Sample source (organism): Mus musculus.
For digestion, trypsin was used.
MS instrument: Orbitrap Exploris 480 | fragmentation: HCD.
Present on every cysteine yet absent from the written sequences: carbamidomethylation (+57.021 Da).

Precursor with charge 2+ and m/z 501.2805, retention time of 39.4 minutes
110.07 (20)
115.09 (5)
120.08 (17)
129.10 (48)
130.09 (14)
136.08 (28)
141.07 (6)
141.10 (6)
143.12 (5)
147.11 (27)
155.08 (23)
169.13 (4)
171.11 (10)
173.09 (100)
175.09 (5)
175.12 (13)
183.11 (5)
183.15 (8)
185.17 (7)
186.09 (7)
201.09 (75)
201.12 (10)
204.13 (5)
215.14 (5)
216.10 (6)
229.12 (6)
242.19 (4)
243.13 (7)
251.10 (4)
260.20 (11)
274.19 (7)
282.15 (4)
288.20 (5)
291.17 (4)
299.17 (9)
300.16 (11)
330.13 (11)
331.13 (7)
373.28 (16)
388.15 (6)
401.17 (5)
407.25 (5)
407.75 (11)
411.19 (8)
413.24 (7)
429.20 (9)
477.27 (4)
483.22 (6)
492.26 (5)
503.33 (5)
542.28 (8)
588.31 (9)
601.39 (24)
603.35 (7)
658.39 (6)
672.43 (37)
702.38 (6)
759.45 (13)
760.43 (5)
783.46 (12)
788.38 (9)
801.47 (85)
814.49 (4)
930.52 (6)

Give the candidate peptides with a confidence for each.
AEEAVELLK
Confidence in the match: 0.99

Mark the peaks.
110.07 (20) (n/a)
115.09 (5) (n/a)
120.08 (17) (n/a)
129.10 (48) (y1-H2O)
130.09 (14) (y1-NH3)
136.08 (28) (n/a)
141.07 (6) (n/a)
141.10 (6) (n/a)
143.12 (5) (int. AV-CO)
147.11 (27) (y1)
155.08 (23) (n/a)
169.13 (4) (n/a)
171.11 (10) (int. AV)
173.09 (100) (a2)
175.09 (5) (n/a)
175.12 (13) (n/a)
183.11 (5) (n/a)
183.15 (8) (n/a)
185.17 (7) (n/a)
186.09 (7) (n/a)
201.09 (75) (b2)
201.12 (10) (int. VE-CO)
204.13 (5) (n/a)
215.14 (5) (int. EL-CO)
216.10 (6) (n/a)
229.12 (6) (int. VE)
242.19 (4) (y2-H2O)
243.13 (7) (int. EL)
251.10 (4) (n/a)
260.20 (11) (y2)
274.19 (7) (n/a)
282.15 (4) (int. EAV-H2O)
288.20 (5) (n/a)
291.17 (4) (n/a)
299.17 (9) (n/a)
300.16 (11) (int. EAV)
330.13 (11) (b3)
331.13 (7) (n/a)
373.28 (16) (y3)
388.15 (6) (n/a)
401.17 (5) (b4)
407.25 (5) (n/a)
407.75 (11) (n/a)
411.19 (8) (n/a)
413.24 (7) (int. AVEL)
429.20 (9) (int. EEAV)
477.27 (4) (n/a)
483.22 (6) (n/a)
492.26 (5) (n/a)
503.33 (5) (n/a)
542.28 (8) (n/a)
588.31 (9) (n/a)
601.39 (24) (y5)
603.35 (7) (n/a)
658.39 (6) (n/a)
672.43 (37) (y6)
702.38 (6) (n/a)
759.45 (13) (n/a)
760.43 (5) (n/a)
783.46 (12) (y7-H2O)
788.38 (9) (n/a)
801.47 (85) (y7)
814.49 (4) (n/a)
930.52 (6) (y8)

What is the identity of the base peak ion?
Peak at m/z 173.09, assigned a2: the first 2 residues (AE), charge 1+, minus CO.

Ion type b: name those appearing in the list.
b2, b3 and b4.

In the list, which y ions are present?
y1, y2, y3, y5, y6, y7 and y8.